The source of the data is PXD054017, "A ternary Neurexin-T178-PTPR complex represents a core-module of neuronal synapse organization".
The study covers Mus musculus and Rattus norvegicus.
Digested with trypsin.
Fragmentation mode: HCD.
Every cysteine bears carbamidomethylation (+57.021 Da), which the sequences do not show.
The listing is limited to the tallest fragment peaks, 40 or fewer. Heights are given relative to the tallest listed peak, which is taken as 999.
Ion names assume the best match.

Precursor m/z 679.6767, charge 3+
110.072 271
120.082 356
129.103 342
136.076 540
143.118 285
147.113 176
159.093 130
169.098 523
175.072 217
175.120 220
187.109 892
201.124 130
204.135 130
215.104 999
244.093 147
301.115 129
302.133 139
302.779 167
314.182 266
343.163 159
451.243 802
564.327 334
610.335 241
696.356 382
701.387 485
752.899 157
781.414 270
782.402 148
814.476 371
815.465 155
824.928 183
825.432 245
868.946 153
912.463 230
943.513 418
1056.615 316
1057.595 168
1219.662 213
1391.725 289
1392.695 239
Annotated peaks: none
Proposed sequence: unassigned